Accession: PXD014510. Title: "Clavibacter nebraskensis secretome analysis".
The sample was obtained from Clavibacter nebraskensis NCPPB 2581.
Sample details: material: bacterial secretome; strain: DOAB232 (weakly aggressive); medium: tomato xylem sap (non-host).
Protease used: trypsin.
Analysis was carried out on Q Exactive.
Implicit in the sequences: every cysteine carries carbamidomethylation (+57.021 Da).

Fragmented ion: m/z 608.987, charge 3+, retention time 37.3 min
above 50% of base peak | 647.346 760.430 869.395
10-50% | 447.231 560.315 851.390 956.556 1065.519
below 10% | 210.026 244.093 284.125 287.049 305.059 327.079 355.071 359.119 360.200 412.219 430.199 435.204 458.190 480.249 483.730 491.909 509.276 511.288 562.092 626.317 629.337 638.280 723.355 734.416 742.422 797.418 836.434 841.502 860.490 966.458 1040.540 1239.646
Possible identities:
#1 DQDVKPADPVISLSQGR (prob. 0.99)
Chemical formula: C77H129N23O28 | Monoisotopic mass: 1823.9377 Da | Cleavages seen: 11 of 16 | Observed mass: 1823.939 Da | Stretches of unproven order: D1-Q2, K5-D8, G16-R17
Assigned peaks:
y3+	360.20
y4+	447.23
y5+	560.32
y6+	647.35
y7+	760.43
y9+	956.56
b2+	244.09
b3+	359.12
b4+	458.19
b8+	869.40
b8++	435.20
b9+	966.46
b9++	483.73
b10+	1065.52
b15++	797.42
y4-NH3+	430.20
y6-H2O+	629.34
y7-H2O+	742.42
b8-H2O+	851.39
int(PAD)	284.13
int(KPAD)	412.22